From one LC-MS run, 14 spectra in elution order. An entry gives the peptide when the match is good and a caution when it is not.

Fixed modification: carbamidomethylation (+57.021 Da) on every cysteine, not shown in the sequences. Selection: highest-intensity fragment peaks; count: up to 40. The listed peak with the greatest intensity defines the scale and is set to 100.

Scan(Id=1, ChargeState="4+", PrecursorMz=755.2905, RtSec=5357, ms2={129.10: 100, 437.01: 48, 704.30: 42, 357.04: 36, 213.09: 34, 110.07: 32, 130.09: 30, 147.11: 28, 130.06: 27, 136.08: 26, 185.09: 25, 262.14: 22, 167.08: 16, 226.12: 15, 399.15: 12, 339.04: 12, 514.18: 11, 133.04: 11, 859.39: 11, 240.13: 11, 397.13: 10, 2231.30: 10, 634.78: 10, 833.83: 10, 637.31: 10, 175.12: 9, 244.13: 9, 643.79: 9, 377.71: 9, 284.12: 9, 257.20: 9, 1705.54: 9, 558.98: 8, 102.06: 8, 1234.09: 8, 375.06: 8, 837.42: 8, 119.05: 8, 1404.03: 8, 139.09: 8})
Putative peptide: KKGLN(deam)GCDS(ph)PDPDADDSVGHS(ph)PESEDK picked at isotope +1
Match confidence: uncertain
Other contenders: none
Labelled peaks: 147.11: y1, 262.14: y2, 704.30: y6, 257.20: b2, 129.10: b2 2+, 130.09: y1-NH3, 244.13: y2-H2O, 634.78: y12-H3PO4 2+, 833.83: y16-H3PO4 2+, 185.09: int PD-CO, 213.09: int PD, 284.12: int PDA, 399.15: int DPDA, 514.18: int PDADD, 102.06: imm(E), 110.07: imm(H), 133.04: imm(C(cam))

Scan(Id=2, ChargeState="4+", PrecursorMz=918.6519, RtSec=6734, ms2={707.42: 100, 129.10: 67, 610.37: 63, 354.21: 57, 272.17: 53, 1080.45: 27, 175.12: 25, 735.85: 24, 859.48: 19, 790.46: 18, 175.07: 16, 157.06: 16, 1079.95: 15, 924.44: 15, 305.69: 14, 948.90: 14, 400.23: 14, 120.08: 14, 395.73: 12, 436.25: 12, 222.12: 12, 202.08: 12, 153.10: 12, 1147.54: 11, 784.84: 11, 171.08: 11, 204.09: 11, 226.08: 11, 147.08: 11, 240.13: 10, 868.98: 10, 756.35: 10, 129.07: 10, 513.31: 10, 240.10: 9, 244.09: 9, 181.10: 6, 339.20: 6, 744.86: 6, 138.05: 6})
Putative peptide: KLNSSSSSSSNSSNEREDFDSTSSSSST(ph)PPLQPR picked at isotope +2
Match confidence: probable
Other contenders: none
Mods: phosphorylation on T28 | Calculated mass: 3668.5711 Da | Bond coverage: 8 of 33 | Protein's organism: Homo sapiens
Labelled peaks: 175.12: y1, 272.17: y2, 400.23: y3, 513.31: y4, 610.37: y5, 305.69: y5 2+, 707.42: y6, 354.21: y6 2+, 948.90: b18 2+, 1079.95: b20 2+, 790.46: y7-H3PO4, 395.73: y7-H3PO4 2+, 339.20: b3-NH3, 147.08: int SS-CO, 157.06: int SS-H2O, 175.07: int SS, 202.08: int NS, 226.08: int NE-H2O, 244.09: int NE, 436.25: int PPLQ, 120.08: imm(F), 1080.45: b20 2+ isotope

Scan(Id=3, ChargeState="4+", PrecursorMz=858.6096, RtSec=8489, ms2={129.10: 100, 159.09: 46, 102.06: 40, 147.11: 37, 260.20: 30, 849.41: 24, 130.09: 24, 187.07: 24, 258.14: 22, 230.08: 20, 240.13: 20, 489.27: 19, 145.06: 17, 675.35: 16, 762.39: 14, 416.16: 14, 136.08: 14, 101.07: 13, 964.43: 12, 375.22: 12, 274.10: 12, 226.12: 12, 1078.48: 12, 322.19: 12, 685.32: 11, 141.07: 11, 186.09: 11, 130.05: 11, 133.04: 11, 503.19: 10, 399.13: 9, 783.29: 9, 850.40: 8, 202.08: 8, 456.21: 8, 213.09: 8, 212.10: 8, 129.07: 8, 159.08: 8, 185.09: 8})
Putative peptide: KES(ph)ETQCQTENKYDSVSGEANDSSWNDIK picked at isotope +2
Match confidence: uncertain
Other contenders: KESET(ph)QCQTENKYDSVSGEANDSSWNDIK picked at isotope +2 (outside chance); KESETQCQTENKYDS(ph)VSGEANDSSWNDIK picked at isotope +2 (outside chance); KESETQCQTENKYDSVS(ph)GEANDSSWNDIK picked at isotope +2 (outside chance)
Protein's organism: Homo sapiens
Labelled peaks for the first candidate: 147.11: y1, 260.20: y2, 375.22: y3, 489.27: y4, 675.35: y5, 762.39: y6, 849.41: y7, 964.43: y8, 1078.48: y9, 258.14: b2, 783.29: b6, 129.10: y1-H2O, 130.09: y1-NH3, 240.13: b2-H2O, 456.21: b4-H3PO4, 685.32: b6-H3PO4, 145.06: int SG, 159.08: int GE-CO, 186.09: int AN, 187.07: int GE, 202.08: int ND-CO, 230.08: int ND, 274.10: int SGE, 416.16: int WND, 503.19: int SWND, 101.07: imm(Q), 102.06: imm(E), 133.04: imm(C(cam)), 136.08: imm(Y), 159.09: imm(W)

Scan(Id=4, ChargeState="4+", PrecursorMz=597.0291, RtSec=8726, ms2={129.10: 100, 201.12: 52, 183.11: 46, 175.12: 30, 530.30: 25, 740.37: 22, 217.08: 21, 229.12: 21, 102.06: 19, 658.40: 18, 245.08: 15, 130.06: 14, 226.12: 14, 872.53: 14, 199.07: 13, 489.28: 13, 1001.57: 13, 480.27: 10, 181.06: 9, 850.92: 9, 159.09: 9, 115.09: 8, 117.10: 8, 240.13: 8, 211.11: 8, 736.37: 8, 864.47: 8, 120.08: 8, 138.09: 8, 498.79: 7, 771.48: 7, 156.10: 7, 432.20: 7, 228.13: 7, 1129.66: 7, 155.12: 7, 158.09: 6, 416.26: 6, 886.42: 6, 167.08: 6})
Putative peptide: EVLDEDT(ph)DEEKETLKNQLR picked at isotope +1
Match confidence: secure
Other contenders: none
Mods: phosphorylation on T7 | Calculated mass: 2383.0792 Da | Bond coverage: 9 of 18 | Protein's organism: Homo sapiens
Labelled peaks: 175.12: y1, 416.26: y3, 530.30: y4, 658.40: y5, 771.48: y6, 872.53: y7, 1001.57: y8, 1129.66: y9, 229.12: b2, 158.09: y1-NH3, 850.92: y14-H3PO4 2+, 211.11: b2-H2O, 102.06: a1, 201.12: a2

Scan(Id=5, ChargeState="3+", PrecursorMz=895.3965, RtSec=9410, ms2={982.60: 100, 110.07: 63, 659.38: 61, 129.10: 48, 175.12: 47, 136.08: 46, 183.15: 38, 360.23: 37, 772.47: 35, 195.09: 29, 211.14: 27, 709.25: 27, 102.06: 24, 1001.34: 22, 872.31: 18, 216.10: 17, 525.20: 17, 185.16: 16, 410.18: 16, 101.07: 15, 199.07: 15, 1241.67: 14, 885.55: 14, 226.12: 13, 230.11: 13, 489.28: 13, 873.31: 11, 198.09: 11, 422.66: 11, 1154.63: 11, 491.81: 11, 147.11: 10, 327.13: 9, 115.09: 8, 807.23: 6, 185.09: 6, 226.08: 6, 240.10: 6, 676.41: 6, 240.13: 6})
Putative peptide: HGSGADS(ph)DYENTQSGDPLLGLEGKR picked at isotope +1
Match confidence: probable
Other contenders: none
Mods: phosphorylation on S7 | Calculated mass: 2682.1559 Da | Bond coverage: 12 of 24 | Protein's organism: Homo sapiens
Labelled peaks: 175.12: y1, 360.23: y3, 489.28: y4, 659.38: y6, 772.47: y7, 885.55: y8, 982.60: y9, 491.81: y9 2+, 1241.67: y12, 195.09: b2, 410.18: b5, 525.20: b6, 807.23: b8, 709.25: b8-H3PO4, 872.31: b9-H3PO4, 183.15: int PL-CO, 198.09: int NT-H2O, 211.14: int PL, 216.10: int NT, 230.11: int TQ, 101.07: imm(Q), 102.06: imm(E), 110.07: imm(H), 136.08: imm(Y)

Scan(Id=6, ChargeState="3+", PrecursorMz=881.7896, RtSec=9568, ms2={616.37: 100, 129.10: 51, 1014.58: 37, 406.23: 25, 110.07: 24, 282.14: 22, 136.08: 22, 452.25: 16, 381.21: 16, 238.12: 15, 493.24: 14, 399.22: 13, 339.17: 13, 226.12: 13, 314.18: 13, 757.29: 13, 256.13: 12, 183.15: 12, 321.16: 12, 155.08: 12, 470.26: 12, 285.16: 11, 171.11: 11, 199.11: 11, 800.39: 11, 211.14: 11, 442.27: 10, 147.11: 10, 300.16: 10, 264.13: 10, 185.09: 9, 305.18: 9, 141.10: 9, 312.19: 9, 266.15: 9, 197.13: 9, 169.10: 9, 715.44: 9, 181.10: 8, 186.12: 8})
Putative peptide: GKGAPPAGTS(ph)PSPGTTLAPTTVPITSAK picked at isotope +1
Match confidence: uncertain
Other contenders: GKGAPPAGTSPS(ph)PGTTLAPTTVPITSAK picked at isotope +1 (outside chance); GKGAPPAGTSPSPGTT(ph)LAPTTVPITSAK picked at isotope +1 (outside chance); GKGAPPAGT(ph)SPSPGTTLAPTTVPITSAK picked at isotope +1 (outside chance)
Protein's organism: Homo sapiens
Labelled peaks for the first candidate: 147.11: y1, 305.18: y3, 406.23: y4, 616.37: y6, 715.44: y7, 1014.58: y10, 186.12: b2, 314.18: b4, 129.10: y1-H2O, 169.10: b2-NH3, 226.12: b3-NH3, 238.12: int PGT-H2O, 256.13: int PGT, 264.13: int PSP-H2O, 266.15: int APP, 282.14: int PSP, 300.16: int PTT, 312.19: int PIT, 339.17: int PSPG, 399.22: int PTTV, 470.26: int PGTTL

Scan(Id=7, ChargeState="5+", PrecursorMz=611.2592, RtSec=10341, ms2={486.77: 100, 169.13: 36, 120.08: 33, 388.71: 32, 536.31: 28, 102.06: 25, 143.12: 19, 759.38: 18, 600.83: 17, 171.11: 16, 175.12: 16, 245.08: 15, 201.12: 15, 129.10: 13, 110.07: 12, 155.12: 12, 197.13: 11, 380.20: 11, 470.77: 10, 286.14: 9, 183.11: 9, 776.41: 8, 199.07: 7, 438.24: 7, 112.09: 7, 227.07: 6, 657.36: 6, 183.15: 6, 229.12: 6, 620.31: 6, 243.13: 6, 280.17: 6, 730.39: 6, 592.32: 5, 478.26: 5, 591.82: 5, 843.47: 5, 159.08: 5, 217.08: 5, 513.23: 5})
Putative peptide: VADAKGDS(ph)ES(ph)EEDEDLEVPVPSRFNR picked at isotope +2
Match confidence: probable
Other contenders: none
Mods: phosphorylation on S8 and phosphorylation on S10 | Calculated mass: 3049.2591 Da | Bond coverage: 9 of 25 | Protein's organism: Homo sapiens
Labelled peaks: 175.12: y1, 776.41: y6, 388.71: y6 2+, 438.24: y7 2+, 486.77: y8 2+, 536.31: y9 2+, 600.83: y10 2+, 657.36: y11 2+, 171.11: b2, 286.14: b3, 759.38: y6-NH3, 380.20: y6-NH3 2+, 478.26: y8-NH3 2+, 591.82: y10-H2O 2+, 143.12: a2, 169.13: int VP-CO, 197.13: int VP, 201.12: int DL-CO, 217.08: int ED-CO, 227.07: int ED-H2O, 229.12: int DL, 243.13: int LE, 245.08: int ED, 102.06: imm(E), 112.09: imm(R-NH3), 120.08: imm(F), 592.32: y10-H2O 2+ isotope

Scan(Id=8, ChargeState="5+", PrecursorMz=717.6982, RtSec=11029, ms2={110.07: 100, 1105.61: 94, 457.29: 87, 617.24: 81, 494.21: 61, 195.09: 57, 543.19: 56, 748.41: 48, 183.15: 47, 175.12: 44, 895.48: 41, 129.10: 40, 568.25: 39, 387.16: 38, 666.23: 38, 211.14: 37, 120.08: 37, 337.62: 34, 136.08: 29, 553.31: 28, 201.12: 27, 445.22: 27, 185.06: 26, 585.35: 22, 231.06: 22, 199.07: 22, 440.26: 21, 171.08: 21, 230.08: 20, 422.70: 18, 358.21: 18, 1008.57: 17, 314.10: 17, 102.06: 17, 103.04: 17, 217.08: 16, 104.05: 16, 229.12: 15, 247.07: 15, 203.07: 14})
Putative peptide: HGSS(ph)RS(ph)VVDMDLDDTDDGDDNAPLFYQPGKR picked at isotope +2
Match confidence: outside chance
Other contenders: HGS(ph)SRS(ph)VVDMDLDDTDDGDDNAPLFYQPGKR picked at isotope +2 (outside chance); HGS(ph)S(ph)RSVVDMDLDDTDDGDDNAPLFYQPGKR picked at isotope +2 (outside chance)
Protein's organism: Homo sapiens
Labelled peaks for the first candidate: 175.12: y1, 457.29: y4, 585.35: y5, 748.41: y6, 895.48: y7, 1008.57: y8, 1105.61: y9, 553.31: y9 2+, 195.09: b2, 543.19: b9 2+, 666.23: b11 2+, 440.26: y4-NH3, 337.62: b6-H3PO4 2+, 387.16: b7-H3PO4 2+, 494.21: b9-H3PO4 2+, 617.24: b11-H3PO4 2+, 183.15: int PL-CO, 199.07: int DT-H2O, 201.12: int DL-CO, 203.07: int DD-CO, 211.14: int PL, 217.08: int DT, 229.12: int DL, 230.08: int DN, 231.06: int DD, 247.07: int DM, 358.21: int PLF, 104.05: imm(M), 110.07: imm(H), 120.08: imm(F), 136.08: imm(Y)

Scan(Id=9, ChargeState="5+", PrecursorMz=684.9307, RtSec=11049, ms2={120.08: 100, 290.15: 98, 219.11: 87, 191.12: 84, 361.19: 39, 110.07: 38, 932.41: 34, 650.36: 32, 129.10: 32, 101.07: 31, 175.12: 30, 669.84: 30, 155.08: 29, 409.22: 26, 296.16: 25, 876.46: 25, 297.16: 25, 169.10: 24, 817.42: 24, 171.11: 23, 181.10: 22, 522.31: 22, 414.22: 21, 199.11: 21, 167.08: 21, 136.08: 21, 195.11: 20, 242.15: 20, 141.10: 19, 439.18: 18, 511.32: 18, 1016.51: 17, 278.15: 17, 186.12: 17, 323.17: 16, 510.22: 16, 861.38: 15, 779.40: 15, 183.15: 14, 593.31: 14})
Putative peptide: AFAAVPTSHPPEDAPAQPPTPGPAAS(ph)PEQLSFR picked at isotope +2
Match confidence: probable
Other contenders: none
Mods: phosphorylation on S26 | Calculated mass: 3417.6031 Da | Bond coverage: 9 of 32 | Protein's organism: Homo sapiens
Labelled peaks: 175.12: y1, 409.22: y3, 522.31: y4, 650.36: y5, 779.40: y6, 876.46: y7, 219.11: b2, 290.15: b3, 361.19: b4, 1016.51: y9-H3PO4, 669.84: y13-H3PO4 2+, 817.42: y16-H3PO4 2+, 191.12: a2, 141.10: int AP-CO, 155.08: int PG, 169.10: int AP, 171.11: int AV, 181.10: int PT-H2O, 195.11: int PP, 199.11: int PT, 242.15: int QL, 278.15: int PPT-H2O, 296.16: int PPT, 297.16: int PAQ, 439.18: int PPED, 510.22: int PPEDA, 101.07: imm(Q), 110.07: imm(H), 120.08: imm(F)

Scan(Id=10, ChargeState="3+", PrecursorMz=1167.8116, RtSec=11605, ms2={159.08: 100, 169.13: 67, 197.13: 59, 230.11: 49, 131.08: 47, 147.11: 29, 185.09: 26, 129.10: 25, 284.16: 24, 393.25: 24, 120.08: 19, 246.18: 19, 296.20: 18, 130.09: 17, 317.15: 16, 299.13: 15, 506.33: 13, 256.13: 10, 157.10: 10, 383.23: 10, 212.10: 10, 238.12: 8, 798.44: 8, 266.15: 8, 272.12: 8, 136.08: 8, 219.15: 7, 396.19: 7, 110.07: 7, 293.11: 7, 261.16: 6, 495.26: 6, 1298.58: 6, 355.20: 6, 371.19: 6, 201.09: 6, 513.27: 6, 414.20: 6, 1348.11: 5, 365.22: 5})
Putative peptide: unassigned

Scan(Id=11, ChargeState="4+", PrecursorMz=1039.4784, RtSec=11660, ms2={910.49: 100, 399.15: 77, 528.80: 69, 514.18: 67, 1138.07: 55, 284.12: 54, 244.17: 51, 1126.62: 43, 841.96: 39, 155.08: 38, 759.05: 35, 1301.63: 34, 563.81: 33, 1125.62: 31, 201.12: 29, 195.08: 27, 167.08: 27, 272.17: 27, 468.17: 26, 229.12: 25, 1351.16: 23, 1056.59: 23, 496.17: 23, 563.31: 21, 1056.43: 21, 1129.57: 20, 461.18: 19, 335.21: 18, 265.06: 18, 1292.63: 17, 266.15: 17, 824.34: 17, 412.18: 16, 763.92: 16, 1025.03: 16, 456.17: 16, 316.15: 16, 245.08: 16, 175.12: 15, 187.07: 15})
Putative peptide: ADPGEDDLGGTVDIVES(ph)EPENDHGVELLDQNSSIRVPR picked at isotope +1
Match confidence: probable
Other contenders: none
Mods: phosphorylation on S17 | Calculated mass: 4152.8761 Da | Bond coverage: 10 of 37
Labelled peaks: 175.12: y1, 272.17: y2, 1056.59: y9, 528.80: y9 2+, 763.92: y13 2+, 841.96: y15 2+, 910.49: y16 2+, 1025.03: y18 2+, 1138.07: y20 2+, 759.05: y20 3+, 187.07: b2, 284.12: b3, 1129.57: y20-NH3 2+, 1301.63: y23-H3PO4 2+, 1351.16: y24-H3PO4 2+, 155.08: int PG, 201.12: int TV, 229.12: int DL, 245.08: int ED, 316.15: int TVD, 399.15: int DPGE, 456.17: int PEND, 514.18: int PGEDD

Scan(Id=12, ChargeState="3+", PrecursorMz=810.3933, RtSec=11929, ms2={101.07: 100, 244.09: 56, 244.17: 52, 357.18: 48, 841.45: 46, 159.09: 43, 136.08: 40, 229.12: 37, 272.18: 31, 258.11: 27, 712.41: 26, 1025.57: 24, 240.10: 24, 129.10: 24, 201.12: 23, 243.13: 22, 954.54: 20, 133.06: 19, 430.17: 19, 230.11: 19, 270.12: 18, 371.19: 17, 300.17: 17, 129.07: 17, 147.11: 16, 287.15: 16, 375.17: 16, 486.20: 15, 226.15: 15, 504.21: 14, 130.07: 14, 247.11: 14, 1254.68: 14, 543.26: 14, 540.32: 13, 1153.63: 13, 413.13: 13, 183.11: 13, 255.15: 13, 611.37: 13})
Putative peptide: IDQWLEQYTQAIETAGRT(ph)PK picked at isotope +1
Match confidence: probable
Other contenders: none
Mods: phosphorylation on T18 | Calculated mass: 2427.1472 Da | Bond coverage: 5 of 19 | Protein's organism: Homo sapiens
Labelled peaks: 147.11: y1, 244.17: y2, 229.12: b2, 357.18: b3, 543.26: b4, 129.10: y1-H2O, 226.15: y2-H2O, 540.32: y5-H3PO4, 611.37: y6-H3PO4, 712.41: y7-H3PO4, 841.45: y8-H3PO4, 954.54: y9-H3PO4, 1025.57: y10-H3PO4, 1153.63: y11-H3PO4, 1254.68: y12-H3PO4, 201.12: a2, 129.07: int AG, 230.11: int TQ, 240.10: int EQ-H2O, 243.13: int LE, 244.09: int DQ, 258.11: int EQ, 272.18: int WL-CO, 300.17: int WL, 371.19: int LEQ, 430.17: int DQW, 101.07: imm(Q), 136.08: imm(Y), 159.09: imm(W)

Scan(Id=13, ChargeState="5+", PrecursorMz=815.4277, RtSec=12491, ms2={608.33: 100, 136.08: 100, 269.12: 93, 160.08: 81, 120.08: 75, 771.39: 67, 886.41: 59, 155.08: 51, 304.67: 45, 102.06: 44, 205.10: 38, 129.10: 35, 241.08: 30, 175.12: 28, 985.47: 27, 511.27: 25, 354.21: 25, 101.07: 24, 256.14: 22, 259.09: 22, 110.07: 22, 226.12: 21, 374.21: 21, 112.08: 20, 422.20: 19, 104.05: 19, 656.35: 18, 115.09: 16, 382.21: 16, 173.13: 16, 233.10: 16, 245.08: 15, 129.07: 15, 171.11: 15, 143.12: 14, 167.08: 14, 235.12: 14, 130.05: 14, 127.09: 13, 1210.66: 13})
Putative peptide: MTPGNLGIVFGPTLLRPRPTEATVSLSS(ph)LVDYPHQAR picked at isotope +2
Match confidence: outside chance
Other contenders: MTPGNLGIVFGPTLLRPRPTEATVSLS(ph)SLVDYPHQAR picked at isotope +2 (outside chance); MTPGNLGIVFGPTLLRPRPTEATVS(ph)LSSLVDYPHQAR picked at isotope +2 (outside chance)
Protein's organism: Homo sapiens
Labelled peaks for the first candidate: 175.12: y1, 374.21: y3, 511.27: y4, 256.14: y4 2+, 608.33: y5, 304.67: y5 2+, 771.39: y6, 886.41: y7, 985.47: y8, 233.10: b2, 1210.66: b23 2+, 205.10: a2, 127.09: int PG-CO, 143.12: int LG-CO, 155.08: int PG, 171.11: int LG, 235.12: int PH, 269.12: int PGN, 382.21: int PGNL, 101.07: imm(Q), 102.06: imm(E), 104.05: imm(M), 110.07: imm(H), 120.08: imm(F), 136.08: imm(Y)

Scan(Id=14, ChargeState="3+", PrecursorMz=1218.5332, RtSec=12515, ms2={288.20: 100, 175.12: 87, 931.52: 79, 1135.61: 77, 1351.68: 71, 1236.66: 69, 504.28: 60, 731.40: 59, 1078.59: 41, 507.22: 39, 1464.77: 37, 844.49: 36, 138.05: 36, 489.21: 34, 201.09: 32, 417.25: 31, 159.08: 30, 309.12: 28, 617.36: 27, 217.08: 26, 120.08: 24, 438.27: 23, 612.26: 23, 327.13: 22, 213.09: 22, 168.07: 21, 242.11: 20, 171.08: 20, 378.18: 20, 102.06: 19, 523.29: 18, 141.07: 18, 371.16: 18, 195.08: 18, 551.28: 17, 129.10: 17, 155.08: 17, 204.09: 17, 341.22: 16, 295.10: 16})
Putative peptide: EGAS(ph)PTSSSNEDSAANGSAETSALDTGFSLNLSELR picked at isotope +1
Match confidence: uncertain
Other contenders: EGASPTSSSNEDS(ph)AANGSAETSALDTGFSLNLSELR picked at isotope +1 (outside chance); EGASPTSSS(ph)NEDSAANGSAETSALDTGFSLNLSELR picked at isotope +1 (outside chance); EGASPTS(ph)SSNEDSAANGSAETSALDTGFSLNLSELR picked at isotope +1 (outside chance)
Labelled peaks for the first candidate: 175.12: y1, 288.20: y2, 417.25: y3, 504.28: y4, 617.36: y5, 731.40: y6, 844.49: y7, 931.52: y8, 1078.59: y9, 1135.61: y10, 1236.66: y11, 1351.68: y12, 1464.77: y13, 327.13: b4-H3PO4, 612.26: b7-H3PO4, 102.06: a1, 159.08: a2, 201.09: int AE, 217.08: int DT, 341.22: int LNL, 120.08: imm(F)

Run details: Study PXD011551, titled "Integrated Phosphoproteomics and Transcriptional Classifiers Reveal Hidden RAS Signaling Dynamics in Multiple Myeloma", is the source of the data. Source species: Homo sapiens. Phosphoproteomics of human multiple myeloma cell lines to study RAS-related signaling. Here two lines, MM.1S and AMO-1, are profiled in three biological replicates each, label-free. Protein digestion was performed with trypsin. Fragmentation: HCD; instrument: Q Exactive Plus.